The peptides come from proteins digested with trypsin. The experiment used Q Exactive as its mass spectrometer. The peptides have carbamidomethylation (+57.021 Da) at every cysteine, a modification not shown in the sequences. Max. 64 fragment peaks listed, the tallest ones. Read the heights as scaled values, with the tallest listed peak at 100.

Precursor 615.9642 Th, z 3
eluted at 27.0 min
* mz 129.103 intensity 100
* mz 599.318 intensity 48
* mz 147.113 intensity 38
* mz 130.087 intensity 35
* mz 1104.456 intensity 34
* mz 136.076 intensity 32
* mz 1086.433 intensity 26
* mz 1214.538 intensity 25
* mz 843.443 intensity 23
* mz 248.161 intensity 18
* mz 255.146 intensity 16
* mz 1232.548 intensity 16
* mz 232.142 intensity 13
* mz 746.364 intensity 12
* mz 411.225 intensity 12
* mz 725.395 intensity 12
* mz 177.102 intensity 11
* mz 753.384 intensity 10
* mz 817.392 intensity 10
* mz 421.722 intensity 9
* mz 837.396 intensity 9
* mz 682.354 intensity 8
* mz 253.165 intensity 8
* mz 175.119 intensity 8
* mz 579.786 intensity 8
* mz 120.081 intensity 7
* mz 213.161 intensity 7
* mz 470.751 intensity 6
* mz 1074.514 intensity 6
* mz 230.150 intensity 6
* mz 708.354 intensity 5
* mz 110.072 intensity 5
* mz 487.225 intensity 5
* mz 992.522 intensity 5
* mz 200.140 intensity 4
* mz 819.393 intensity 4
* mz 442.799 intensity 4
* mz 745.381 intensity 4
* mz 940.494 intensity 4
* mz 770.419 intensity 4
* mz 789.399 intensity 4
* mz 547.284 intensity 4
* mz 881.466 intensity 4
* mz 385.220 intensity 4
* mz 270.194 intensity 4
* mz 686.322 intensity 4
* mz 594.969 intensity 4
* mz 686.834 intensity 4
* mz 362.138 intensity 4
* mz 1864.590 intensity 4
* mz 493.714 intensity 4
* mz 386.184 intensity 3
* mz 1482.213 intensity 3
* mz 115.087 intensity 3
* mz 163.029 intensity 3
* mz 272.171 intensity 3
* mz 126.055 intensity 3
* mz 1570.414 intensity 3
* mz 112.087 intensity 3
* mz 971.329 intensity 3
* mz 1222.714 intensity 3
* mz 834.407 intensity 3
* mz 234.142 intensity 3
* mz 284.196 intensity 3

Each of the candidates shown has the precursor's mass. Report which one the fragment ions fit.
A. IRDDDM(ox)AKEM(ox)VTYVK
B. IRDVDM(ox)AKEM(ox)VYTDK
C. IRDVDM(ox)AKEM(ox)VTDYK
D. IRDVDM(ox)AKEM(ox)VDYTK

D

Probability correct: 99%
Annotated peaks: 112.087: imm(R-NH3), 129.103: y1-H2O, 130.087: y1-NH3, 136.076: imm(Y), 147.113: y1, 230.150: y2-H2O, 248.161: y2, 253.165: b2-NH3, 270.194: b2, 362.138: internal VDM(ox), 385.220: b3, 411.225: y3, 599.318: b5, 682.354: b6-CH4SO, 708.354: y6-CH4SO, 746.364: b6, 789.399: a7, 817.392: b7, 837.396: y7-CH4SO, 1074.514: b9